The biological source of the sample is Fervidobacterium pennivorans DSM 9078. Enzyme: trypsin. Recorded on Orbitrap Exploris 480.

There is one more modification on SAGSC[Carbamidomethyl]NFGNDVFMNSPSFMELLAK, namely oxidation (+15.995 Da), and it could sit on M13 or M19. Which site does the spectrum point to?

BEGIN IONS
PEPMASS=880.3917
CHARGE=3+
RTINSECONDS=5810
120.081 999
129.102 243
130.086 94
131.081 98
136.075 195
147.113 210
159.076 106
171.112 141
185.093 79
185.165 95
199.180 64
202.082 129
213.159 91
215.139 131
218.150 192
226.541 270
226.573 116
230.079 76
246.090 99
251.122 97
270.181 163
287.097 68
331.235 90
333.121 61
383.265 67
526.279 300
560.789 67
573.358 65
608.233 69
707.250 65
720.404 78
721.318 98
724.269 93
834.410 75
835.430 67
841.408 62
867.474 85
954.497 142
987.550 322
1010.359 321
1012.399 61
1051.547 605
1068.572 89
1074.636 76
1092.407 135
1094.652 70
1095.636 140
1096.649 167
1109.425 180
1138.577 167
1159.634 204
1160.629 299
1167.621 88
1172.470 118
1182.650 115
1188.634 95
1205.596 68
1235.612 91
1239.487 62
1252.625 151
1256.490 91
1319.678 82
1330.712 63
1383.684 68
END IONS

M19 carries the modification: SAGSC[Carbamidomethyl]NFGNDVFMNSPSFM[Oxidation]ELLAK. The ion evidence from y9²⁺ at 526.279, y9 at 1051.547 and y10 at 1138.577 matches a modified M19 and not a modification on M13.

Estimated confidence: 0.99
Explained peaks: 120.081 (immonium F) | 1051.547 (y9) | 987.550 (y9-CH4SO) | 1010.359 (b10) | 526.279 (y9²⁺) | 129.102 (y1-H2O) | 147.113 (y1) | 218.150 (y2) | 1109.425 (b11) | 1138.577 (y10) | 1252.625 (y11) | 954.497 (y8) | 1092.407 (b11-NH3) | 202.082 (internal NS) | 159.076 (b2) | 246.090 (internal MN) | 721.318 (internal PSFM[Oxidation]EL) | 131.081 (a2) | 130.086 (y1-NH3) | 724.269 (b7) | 1235.612 (y11-NH3) | 1256.490 (b12) | 331.235 (y3) | 867.474 (y7) | 185.093 (internal SP) | 720.404 (y6) | 230.079 (internal ND) | 1383.684 (y12) | 287.097 (internal GND) | 560.789 (y10-H2O²⁺) | 707.250 (b7-NH3) | 573.358 (y5) | 1239.487 (b12-NH3) | 333.121 (internal MNS)